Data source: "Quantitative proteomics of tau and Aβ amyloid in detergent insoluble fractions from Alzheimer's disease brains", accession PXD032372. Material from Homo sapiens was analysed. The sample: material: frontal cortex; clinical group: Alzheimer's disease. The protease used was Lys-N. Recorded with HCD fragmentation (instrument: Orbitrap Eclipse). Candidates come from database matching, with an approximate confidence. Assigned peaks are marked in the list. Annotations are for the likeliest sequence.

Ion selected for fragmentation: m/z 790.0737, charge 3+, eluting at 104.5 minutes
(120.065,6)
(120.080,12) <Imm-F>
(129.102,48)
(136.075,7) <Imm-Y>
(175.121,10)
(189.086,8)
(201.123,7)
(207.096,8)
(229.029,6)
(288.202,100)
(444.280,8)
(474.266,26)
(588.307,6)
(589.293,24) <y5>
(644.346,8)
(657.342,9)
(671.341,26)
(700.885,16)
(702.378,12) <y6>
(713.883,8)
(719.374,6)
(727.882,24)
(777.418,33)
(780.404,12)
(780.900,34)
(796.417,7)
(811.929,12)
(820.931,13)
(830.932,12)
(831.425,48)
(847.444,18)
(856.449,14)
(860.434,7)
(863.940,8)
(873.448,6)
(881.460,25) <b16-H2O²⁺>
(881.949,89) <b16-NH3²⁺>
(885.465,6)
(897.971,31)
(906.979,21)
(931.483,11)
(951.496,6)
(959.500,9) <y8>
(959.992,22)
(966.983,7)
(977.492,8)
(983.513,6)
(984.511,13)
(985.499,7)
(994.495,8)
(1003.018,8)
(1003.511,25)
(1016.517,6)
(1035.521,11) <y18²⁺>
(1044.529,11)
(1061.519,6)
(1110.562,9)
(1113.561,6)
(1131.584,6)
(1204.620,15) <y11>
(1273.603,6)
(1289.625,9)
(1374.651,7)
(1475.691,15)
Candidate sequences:
- KIGQKSYDPFASSEKIQQQVS | 90%
Modifications: none; Precursor mass error: -3.3 ppm; Bond coverage: 5 of 20; Precursor neutral mass: 2367.199 Da
Likely interfering peptide: KLTTPTYGDLNHLVSATMSGVTTC[+57.0215]LRFPGQLNADLR (5+), giving 288.202 [y2] | 444.280 [b4] | 474.266 [y4] | 588.307 [y5] | 977.492 [b9]